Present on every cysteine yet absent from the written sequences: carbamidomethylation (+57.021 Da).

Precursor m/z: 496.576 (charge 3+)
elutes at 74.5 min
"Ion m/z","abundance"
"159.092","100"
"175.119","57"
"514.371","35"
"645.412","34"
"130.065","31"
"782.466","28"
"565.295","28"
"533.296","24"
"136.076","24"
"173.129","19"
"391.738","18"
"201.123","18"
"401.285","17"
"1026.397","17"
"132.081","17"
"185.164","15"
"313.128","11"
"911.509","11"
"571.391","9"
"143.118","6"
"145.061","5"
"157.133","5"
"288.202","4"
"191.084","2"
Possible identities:
- DGWM[Oxidation]AEHMLILR [0.99]
Modified residues: oxidation on M4 | Formula: C65H102N18O18S2 | Matched intensity: 68% | Cleavages seen: 8 of 11 | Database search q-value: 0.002 | Neutral mass: 1486.706 Da | Order not fixed by the main ion series: D1-W3, M4-A5
Peaks accounted for: 145.061 is a2, 159.092 is immonium W, 175.119 is y1, 288.202 is y2, 391.738 is y6^2, 401.285 is y3, 514.371 is y4, 533.296 is y9-64^2, 565.295 is y9^2, 645.412 is y5, 782.466 is y6, 911.509 is y7

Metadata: Protein cleavage by trypsin. MS/MS acquired on Q Exactive.